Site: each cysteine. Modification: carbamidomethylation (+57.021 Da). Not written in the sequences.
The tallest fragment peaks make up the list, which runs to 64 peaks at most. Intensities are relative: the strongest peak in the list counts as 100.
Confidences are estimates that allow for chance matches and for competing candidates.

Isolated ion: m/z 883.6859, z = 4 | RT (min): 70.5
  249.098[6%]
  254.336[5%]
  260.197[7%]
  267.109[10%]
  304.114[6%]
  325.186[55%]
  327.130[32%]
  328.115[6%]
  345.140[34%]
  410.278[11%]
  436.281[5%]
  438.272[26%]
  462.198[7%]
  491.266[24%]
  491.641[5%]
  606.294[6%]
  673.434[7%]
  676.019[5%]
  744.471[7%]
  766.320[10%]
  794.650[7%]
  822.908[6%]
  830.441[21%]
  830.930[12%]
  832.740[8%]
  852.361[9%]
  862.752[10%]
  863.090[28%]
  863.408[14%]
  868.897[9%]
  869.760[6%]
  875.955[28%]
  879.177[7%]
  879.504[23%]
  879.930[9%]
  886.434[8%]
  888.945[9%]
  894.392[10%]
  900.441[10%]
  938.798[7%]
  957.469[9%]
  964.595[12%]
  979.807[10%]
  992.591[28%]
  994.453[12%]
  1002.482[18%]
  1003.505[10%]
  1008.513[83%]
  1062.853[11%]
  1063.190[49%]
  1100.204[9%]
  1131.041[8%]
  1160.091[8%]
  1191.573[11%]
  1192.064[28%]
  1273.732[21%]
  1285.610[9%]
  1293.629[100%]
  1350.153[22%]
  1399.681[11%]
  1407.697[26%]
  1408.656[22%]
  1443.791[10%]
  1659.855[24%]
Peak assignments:
- 260.197: y2 +LK
- 491.266: y4 +AC
- 606.294: y5 +D
- 766.320: y6 +C
- 894.392: y7 +Q
- 1408.656: y11
- 1131.041: y18^2
- 1293.629: y21^2 +PVE
- 862.752: y21^3
- 1350.153: y22^2 +L
- 900.441: y22^3
- 1008.513: y25^3 +PLN
- 1062.853: y26^3 +Y
- 345.140: b3 +NTE
- 327.130: b3-H2O
- 328.115: b3-NH3
- 879.177: p-NH3^4
- 325.186: PLN internal
- 438.272: PLNL internal
- 863.090: y21^3+i
- 1063.190: y26^3+i
Candidate peptides:
* NTEYPLNLPVEDIQKRPDQTWVQCDACLK via the M+1 peak, fairly confident, 90%
Molecular formula: C153H240N42O50S2 | Protein: MORC family CW-type zinc finger protein 3 (MORC3, Q14149) | Protein positions: 390-418 | Taxon: Homo sapiens | Precursor neutral mass: 3530.714 Da (M+1 peak) | Residues whose order the peaks leave open: N1-E3, P5-N7, P9-E11, D12-D18, Q19-V22, A26-C27, L28-K29

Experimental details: Sample: Homo sapiens. Conditions of this sample: strain: U2OS; treatment: hydroxyurea; time: 2 h; extract: His10-SUMO-2 conjugate purification (denaturing). Proteins were cut into peptides with trypsin. Fragmentation by HCD.